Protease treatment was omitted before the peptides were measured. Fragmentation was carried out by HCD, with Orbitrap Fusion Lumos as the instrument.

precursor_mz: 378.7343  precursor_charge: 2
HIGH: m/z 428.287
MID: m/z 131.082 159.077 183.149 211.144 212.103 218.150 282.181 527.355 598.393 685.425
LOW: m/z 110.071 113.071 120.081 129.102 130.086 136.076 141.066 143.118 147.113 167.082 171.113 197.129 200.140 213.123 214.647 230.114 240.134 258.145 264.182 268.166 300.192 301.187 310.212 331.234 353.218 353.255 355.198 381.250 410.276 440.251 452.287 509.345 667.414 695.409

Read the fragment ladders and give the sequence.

Precursor m/z = 378.7343, charge = 2+, neutral mass = 755.454 Da.

y series, C-terminal end first, starting from the mass of water plus a proton (19.018):
y1 147.113: +128.095 = K
y2 218.150: +71.037 = A
y3 331.234: +113.084 = L/I
y4 428.287: +97.053 = P
y5 527.355: +99.068 = V
y6 598.393: +71.038 = A
y7 685.425: +87.032 = S
What remains between the final y ion and the whole peptide (MH+)? 71.04 = A

We read the b series from the N-terminus, starting from a proton (1.007):
b2 159.077: +158.070 = a gap, perhaps A + S, or G + T
b3 230.114: +71.037 = A

ASAVPLAK is the matched peptide, and its calculated mass is 755.454 Da. The mass differences alone cannot distinguish L from I.

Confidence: 99%
Peak identities: 147.113 -> y1 +K, 218.150 -> y2 +A, 331.234 -> y3 +L, 428.287 -> y4 +P, 214.647 -> y4^2, 527.355 -> y5 +V, 264.182 -> y5^2, 598.393 -> y6 +A, 685.425 -> y7 +S, 159.077 -> b2 +AS, 230.114 -> b3 +A, 129.102 -> y1-H2O, 130.086 -> y1-NH3, 200.140 -> y2-H2O, 410.276 -> y4-H2O, 667.414 -> y7-H2O, 141.066 -> b2-H2O, 212.103 -> b3-H2O, 131.082 -> a2, 143.118 -> int. AV-CO, 171.113 -> int. AV, 183.149 -> int. PL-CO, 197.129 -> int. VP, 211.144 -> int. PL, 240.134 -> int. SAV-H2O, 258.145 -> int. SAV, 268.166 -> int. AVP, 282.181 -> int. PLA, 310.212 -> int. VPL, 355.198 -> int. SAVP, 381.250 -> int. AVPL